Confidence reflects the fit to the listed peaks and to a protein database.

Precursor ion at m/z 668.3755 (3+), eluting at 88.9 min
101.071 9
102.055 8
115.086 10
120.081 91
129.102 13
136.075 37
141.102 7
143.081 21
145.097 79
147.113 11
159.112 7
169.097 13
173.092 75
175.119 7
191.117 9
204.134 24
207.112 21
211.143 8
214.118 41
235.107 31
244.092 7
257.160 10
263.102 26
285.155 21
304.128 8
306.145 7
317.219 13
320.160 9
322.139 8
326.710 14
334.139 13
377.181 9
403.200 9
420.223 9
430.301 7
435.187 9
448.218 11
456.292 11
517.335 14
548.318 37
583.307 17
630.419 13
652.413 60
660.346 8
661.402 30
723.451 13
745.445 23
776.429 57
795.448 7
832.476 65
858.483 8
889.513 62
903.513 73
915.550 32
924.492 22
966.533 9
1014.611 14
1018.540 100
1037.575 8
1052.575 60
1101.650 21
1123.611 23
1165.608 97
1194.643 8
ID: FIGHGIGLEINEAPVLAPR
Assignment confidence: fairly confident
Chemical formula: C92H147N25O25; Theoretical neutral mass: 2002.1000 Da; Precursor error: +2.3 ppm; Precursor neutral mass: 2002.105 Da
Explained peaks:
101.071 9 unknown
102.055 8 immonium E
115.086 10 unknown
120.081 91 immonium F
129.102 13 unknown
136.075 37 unknown
141.102 7 unknown
143.081 21 unknown
145.097 79 unknown
147.113 11 unknown
159.112 7 unknown
169.097 13 unknown
173.092 75 unknown
175.119 7 y1
191.117 9 unknown
204.134 24 unknown
207.112 21 unknown
211.143 8 unknown
214.118 41 unknown
235.107 31 unknown
244.092 7 unknown
257.160 10 unknown
263.102 26 unknown
285.155 21 unknown
304.128 8 unknown
306.145 7 unknown
317.219 13 unknown
320.160 9 unknown
322.139 8 unknown
326.710 14 y6++
334.139 13 unknown
377.181 9 unknown
403.200 9 unknown
420.223 9 unknown
430.301 7 unknown
435.187 9 unknown
448.218 11 unknown
456.292 11 y4
517.335 14 unknown
548.318 37 unknown
583.307 17 unknown
630.419 13 unknown
652.413 60 y6
660.346 8 unknown
661.402 30 unknown
723.451 13 y7
745.445 23 unknown
776.429 57 unknown
795.448 7 b8
832.476 65 unknown
858.483 8 unknown
889.513 62 unknown
903.513 73 unknown
915.550 32 unknown
924.492 22 b9
966.533 9 y9
1014.611 14 unknown
1018.540 100 unknown
1037.575 8 b10
1052.575 60 unknown
1101.650 21 unknown
1123.611 23 unknown
1165.608 97 unknown
1194.643 8 unknown

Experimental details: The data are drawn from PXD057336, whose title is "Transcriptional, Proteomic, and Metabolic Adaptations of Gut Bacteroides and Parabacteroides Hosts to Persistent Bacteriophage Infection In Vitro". The peptides come from proteins digested with trypsin. The instrument in this experiment was Orbitrap Exploris 480; ions were fragmented by HCD.